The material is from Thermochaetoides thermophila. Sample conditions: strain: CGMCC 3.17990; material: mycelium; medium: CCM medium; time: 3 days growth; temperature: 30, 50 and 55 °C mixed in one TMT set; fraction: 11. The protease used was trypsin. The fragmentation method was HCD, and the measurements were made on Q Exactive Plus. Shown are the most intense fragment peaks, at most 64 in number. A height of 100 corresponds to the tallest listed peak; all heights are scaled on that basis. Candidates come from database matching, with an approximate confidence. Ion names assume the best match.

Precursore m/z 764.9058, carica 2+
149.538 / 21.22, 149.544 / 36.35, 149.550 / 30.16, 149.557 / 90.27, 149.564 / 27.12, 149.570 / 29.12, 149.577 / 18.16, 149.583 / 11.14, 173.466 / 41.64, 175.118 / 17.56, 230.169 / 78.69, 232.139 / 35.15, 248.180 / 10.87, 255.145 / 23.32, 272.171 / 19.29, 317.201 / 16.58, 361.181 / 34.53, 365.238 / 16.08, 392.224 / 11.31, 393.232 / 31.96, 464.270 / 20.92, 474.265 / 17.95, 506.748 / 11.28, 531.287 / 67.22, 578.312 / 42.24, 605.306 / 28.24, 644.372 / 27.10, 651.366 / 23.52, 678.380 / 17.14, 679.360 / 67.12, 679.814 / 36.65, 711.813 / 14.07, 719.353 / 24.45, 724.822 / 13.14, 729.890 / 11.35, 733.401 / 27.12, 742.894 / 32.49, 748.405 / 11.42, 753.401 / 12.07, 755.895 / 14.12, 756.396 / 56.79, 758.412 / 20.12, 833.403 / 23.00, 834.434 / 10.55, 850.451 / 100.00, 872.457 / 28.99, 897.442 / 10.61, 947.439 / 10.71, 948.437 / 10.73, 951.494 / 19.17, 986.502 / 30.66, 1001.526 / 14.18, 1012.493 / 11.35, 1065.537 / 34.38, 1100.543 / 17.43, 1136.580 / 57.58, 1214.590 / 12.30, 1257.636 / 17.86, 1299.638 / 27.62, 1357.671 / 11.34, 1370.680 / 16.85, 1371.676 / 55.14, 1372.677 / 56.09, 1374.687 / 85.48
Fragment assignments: {"y1 +R": 175.118, "y2 +P": 272.171, "y7": 753.401, "y8 +P": 850.451, "y9 +T": 951.494, "y10 +N": 1065.537, "y11 +A": 1136.580, "b1 +(+229.16)-Y": 393.232, "b2 +A": 464.270, "b3 +N": 578.312, "b4 +T": 679.360, "b8": 1001.526, "b10 +QQ": 1257.636, "y2-NH3": 255.145, "b5-H2O": 758.412, "a1": 365.238, "a4": 651.366, "p-H2O(2+)": 755.895, "p-NH3(2+)": 756.396, "cleaved tag": 230.169}
Sequences that fit:
- (+229.16)-YANTPGPAQQPR 99%
Modifications: a TMT 6/10/11-plex tag on the N-terminus; Calculated monoisotopic mass: 1527.7997 Da; Precursor error: -1.7 ppm; Explained intensity: 37%; Bonds covered: 8 of 11; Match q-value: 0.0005; Source protein: SANT domain-containing protein (CTHT_0015680, G0S219); Protein positions: 2294-2305; Organism: Chaetomium thermophilum; Residues whose order the peaks leave open: G6-A8